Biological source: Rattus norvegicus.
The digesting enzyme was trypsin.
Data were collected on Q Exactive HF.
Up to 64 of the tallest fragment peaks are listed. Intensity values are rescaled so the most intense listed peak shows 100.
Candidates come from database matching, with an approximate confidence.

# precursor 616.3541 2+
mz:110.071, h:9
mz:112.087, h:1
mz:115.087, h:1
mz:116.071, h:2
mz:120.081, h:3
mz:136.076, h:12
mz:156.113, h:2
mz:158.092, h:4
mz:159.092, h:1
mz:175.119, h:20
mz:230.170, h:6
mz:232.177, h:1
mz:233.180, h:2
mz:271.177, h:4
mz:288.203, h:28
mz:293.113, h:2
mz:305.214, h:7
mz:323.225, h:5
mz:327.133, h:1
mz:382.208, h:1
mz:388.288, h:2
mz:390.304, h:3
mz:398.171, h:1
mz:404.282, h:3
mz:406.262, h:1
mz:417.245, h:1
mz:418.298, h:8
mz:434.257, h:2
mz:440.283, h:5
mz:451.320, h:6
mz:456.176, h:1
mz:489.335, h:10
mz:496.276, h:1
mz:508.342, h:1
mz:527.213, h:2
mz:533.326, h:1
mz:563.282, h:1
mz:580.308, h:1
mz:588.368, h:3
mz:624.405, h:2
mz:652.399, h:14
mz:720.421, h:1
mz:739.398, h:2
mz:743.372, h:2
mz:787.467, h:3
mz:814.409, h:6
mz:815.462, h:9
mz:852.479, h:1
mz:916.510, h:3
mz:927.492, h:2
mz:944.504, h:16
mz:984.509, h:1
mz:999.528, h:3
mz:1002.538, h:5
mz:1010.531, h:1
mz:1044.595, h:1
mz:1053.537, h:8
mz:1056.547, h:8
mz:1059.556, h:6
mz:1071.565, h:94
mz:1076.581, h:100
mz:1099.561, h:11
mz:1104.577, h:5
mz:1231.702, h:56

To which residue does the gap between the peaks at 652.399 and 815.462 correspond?
The difference is 163.063, which corresponds to tyrosine (Y), residue mass 163.063.

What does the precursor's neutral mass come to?
1230.694 Da. Working: subtract the proton mass 1.00728 from the m/z, then multiply by 2.

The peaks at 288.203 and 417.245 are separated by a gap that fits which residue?
The peaks are 129.042 apart, matching glutamate (E) with residue mass 129.043.

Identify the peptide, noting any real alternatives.
(tmtpro)-LAYYEIR
Chance of being right: 99%

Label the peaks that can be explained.
1231.702: precursor+
288.203: y2+
175.119: y1+
944.504: b5+
652.399: b3+
136.076: Y immonium
489.335: b2+
815.462: b4+
418.298: b1+
305.214: cleaved tag
814.409: y6+
271.177: y2-NH3+
158.092: y1-NH3+
390.304: a1+
787.467: a4+
916.510: a5+
743.372: y5+
624.405: a3+
527.213: internal AYYE
112.087: R-NH3 immonium
456.176: internal YYE
580.308: y4+
563.282: y4-NH3+
417.245: y3+
398.171: internal AYY

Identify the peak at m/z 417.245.
The ion observed at m/z 417.245 is y3+. It represents the last 3 residues (EIR), charge 1+.